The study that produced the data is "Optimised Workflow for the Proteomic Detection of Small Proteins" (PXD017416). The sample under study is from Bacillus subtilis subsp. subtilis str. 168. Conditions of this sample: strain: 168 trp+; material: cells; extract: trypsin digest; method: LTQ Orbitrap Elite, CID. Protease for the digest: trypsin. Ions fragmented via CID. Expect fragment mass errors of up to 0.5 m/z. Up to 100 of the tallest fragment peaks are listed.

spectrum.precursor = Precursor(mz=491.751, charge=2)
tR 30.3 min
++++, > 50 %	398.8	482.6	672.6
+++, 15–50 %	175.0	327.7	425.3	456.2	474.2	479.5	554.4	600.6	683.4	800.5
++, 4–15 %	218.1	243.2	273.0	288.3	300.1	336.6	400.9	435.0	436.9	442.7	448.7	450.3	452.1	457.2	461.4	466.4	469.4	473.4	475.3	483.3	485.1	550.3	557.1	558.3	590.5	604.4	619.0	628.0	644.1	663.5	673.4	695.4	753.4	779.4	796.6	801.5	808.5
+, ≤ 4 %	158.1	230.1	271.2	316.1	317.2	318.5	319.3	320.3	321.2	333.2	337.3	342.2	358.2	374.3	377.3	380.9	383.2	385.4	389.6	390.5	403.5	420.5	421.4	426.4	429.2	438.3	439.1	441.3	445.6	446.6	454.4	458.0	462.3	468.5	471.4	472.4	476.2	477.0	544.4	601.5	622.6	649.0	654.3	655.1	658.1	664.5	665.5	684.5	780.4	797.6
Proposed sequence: ADLEEHLR [confident, 99%]
Mods: none | Calculated mass: 981.4880 Da | Backbone bonds with an ion: 6 of 7 | Protein: Threonine--tRNA ligase 1 (thrS, P18255) | Residues whose order the peaks leave open: A1-D2
Peaks accounted for: 175.0 y1 | 271.2 y2-NH3 | 288.3 y2 | 398.8 y6 2+ | 425.3 y3 | 426.4 y3 iso1 | 429.2 b4 | 482.6 prec-H2O 2+ | 554.4 y4 | 683.4 y5 | 684.5 y5 iso1 | 695.4 b6 | 779.4 y6-NH3 | 796.6 y6 | 797.6 y6 iso1 | 808.5 b7